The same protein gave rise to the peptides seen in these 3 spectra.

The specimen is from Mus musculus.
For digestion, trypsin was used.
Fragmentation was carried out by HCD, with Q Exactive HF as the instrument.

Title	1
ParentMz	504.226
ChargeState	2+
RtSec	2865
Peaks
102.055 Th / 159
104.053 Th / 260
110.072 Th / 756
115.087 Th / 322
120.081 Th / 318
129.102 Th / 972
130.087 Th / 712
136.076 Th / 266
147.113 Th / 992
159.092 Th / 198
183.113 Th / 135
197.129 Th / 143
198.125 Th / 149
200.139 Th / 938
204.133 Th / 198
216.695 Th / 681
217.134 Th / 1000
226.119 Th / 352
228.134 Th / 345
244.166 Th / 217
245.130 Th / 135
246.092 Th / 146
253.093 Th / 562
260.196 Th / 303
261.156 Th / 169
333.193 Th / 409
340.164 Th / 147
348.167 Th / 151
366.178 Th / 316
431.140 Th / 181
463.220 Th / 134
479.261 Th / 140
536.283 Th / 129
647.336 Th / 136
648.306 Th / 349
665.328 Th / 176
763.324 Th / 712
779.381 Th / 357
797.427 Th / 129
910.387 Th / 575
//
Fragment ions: y1 = 147.113; y2 = 333.193; y5 = 648.306; y6 = 763.324; y7 = 910.387; b2 = 245.130; y1-H2O = 129.102; y1-NH3 = 130.087; a2 = 217.134; int DGEE = 431.140; imm(E) = 102.055; imm(F) = 120.081; imm(W) = 159.092
Hits:
1. PFDGEEWK - 99%

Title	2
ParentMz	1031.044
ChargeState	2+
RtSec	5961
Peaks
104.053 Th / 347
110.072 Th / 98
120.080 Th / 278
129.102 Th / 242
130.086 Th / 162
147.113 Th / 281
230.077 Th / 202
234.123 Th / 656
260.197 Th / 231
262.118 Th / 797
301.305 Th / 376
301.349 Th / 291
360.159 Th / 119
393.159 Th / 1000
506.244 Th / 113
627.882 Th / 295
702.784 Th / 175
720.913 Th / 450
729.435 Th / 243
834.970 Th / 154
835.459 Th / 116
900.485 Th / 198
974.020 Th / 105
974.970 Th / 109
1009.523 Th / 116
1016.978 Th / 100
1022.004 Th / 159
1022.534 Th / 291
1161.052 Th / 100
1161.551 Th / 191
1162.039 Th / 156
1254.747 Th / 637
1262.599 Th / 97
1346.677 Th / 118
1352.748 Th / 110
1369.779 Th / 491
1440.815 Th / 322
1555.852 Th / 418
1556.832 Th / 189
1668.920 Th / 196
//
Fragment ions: y1 = 147.113; y2 = 260.197; y6 = 729.435; y11 = 1254.747; y11^2 = 627.882; y12 = 1369.779; y13 = 1440.815; y13^2 = 720.913; y14 = 1555.852; y15 = 1668.920; y15^2 = 834.970; y16^2 = 900.485; y17^2 = 974.020; b2 = 262.118; b3 = 393.159; b4 = 506.244; y1-H2O = 129.102; y1-NH3 = 130.086; y12-NH3 = 1352.748; a2 = 234.123; precursor-NH3^2 = 1022.534; int MLD = 360.159; imm(M) = 104.053; imm(F) = 120.080
Hits:
1. NFMLDAN[Deamidated]GELLIRNAQLK - 99%

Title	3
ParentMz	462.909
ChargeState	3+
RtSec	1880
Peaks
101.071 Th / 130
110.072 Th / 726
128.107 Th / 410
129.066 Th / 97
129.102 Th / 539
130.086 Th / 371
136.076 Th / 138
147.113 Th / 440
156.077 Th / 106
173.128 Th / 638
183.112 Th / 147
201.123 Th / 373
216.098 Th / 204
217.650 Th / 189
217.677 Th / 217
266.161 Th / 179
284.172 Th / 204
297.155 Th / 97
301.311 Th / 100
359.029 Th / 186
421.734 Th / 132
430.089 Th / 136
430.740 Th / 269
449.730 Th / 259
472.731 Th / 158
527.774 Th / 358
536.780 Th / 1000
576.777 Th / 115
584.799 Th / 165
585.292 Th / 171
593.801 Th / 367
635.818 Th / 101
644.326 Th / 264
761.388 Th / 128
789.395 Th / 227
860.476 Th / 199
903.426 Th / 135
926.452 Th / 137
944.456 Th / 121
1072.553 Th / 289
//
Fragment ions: y1 = 147.113; y2 = 284.172; y7 = 860.476; y7^2 = 430.740; y9 = 1072.553; y9^2 = 536.780; y10^2 = 593.801; y11^2 = 644.326; b2 = 201.123; y1-H2O = 129.102; y1-NH3 = 130.086; y2-H2O = 266.161; y7-H2O^2 = 421.734; y9-H2O^2 = 527.774; y10-H2O^2 = 584.799; y10-NH3^2 = 585.292; y11-NH3^2 = 635.818; b2-H2O = 183.112; b3-H2O = 297.155; a2 = 173.128; int TN = 216.098; imm(H) = 110.072; imm(Y) = 136.076
Hits:
1. VTNPDTGRYVHK - 99%

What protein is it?
Contactin-1 (Cntn1, P12960).

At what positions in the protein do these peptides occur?
NFMLDANGELLIRNAQLK (561-578), PFDGEEWK (750-757), VTNPDTGRYVHK (761-772).

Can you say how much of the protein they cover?
Covered residues: 38/1020 (4%).